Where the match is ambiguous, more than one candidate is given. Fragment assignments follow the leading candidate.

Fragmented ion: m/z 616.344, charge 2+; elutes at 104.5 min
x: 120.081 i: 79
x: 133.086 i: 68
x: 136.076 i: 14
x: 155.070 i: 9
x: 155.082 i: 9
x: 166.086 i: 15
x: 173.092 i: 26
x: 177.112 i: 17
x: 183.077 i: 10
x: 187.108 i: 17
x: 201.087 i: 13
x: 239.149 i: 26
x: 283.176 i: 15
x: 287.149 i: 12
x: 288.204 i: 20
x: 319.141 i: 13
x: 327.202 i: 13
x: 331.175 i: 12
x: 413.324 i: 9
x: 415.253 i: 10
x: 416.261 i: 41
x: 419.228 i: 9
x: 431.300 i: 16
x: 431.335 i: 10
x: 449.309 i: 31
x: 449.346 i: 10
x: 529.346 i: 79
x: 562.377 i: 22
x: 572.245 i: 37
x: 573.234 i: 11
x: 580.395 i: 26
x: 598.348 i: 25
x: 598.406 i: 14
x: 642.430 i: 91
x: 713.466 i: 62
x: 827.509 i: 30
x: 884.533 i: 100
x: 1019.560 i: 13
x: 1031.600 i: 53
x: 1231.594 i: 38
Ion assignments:
| m/z | ion |
|---|---|
| 288.204 | y2 +RL |
| 416.261 | y3 +Q |
| 529.346 | y4 +L |
| 642.430 | y5 +L |
| 713.466 | y6 +A |
| 827.509 | y7 +N |
| 884.533 | y8 +G |
| 1031.600 | y9 +F |
| 201.087 | b2 +EA |
| 183.077 | b2-H2O |
| 572.245 | b6-H2O |
| 573.234 | b6-NH3 |
| 173.092 | a2 |
| 319.141 | internal-FGN |
| 120.081 | imm. F |
Likeliest peptide: EAFGNALLQRL, probability 0.99
Modifications: none | Elemental formula: C55H90N16O16 | Matched intensity: 59% | Cleavages seen: 8 of 10 | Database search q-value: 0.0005 | From protein: GSK3B-interacting protein (GSKIP, Q9P0R6) | Species: Homo sapiens | Observed mass: 1230.673 Da | Residues whose order the peaks leave open: E1-A2, R10-L11

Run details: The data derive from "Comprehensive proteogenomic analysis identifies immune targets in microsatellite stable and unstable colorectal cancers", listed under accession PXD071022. The origin of the sample is Homo sapiens. Experimental condition: material: primary tumor tissue (colon); clinical group: colorectal adenocarcinoma; extract: HLA class I peptides (W6/32 immunoprecipitation). The peptides went into the measurement without being digested by a protease. Instrument | Orbitrap Ascend.